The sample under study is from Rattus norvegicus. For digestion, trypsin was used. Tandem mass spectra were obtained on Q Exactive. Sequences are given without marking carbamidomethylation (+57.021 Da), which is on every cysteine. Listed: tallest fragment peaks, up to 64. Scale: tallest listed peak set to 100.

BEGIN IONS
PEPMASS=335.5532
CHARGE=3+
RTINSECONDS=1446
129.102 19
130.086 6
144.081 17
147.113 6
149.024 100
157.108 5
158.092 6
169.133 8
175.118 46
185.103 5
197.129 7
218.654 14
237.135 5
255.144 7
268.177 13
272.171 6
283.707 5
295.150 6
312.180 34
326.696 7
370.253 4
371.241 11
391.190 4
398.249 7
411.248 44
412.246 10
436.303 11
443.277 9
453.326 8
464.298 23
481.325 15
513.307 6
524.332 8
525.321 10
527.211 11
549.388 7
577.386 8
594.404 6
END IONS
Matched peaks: 175.118 is y1; 411.248 is y3; 312.180 is y2; 464.298 is b4-NH3; 481.325 is b4; 268.177 is b2-NH3; 524.332 is y4; 577.386 is b5-NH3; 594.404 is b5; 158.092 is y1-NH3; 295.150 is y2-NH3; 157.108 is y1-H2O
Likeliest peptide: KRPVIVHR [99%]
Molecular formula: C45H81N17O9
Mass error: -2.5 ppm
Bond coverage: 4 of 7
Neutral mass: 1003.638 Da
Order not shown by the fragments: K1-V4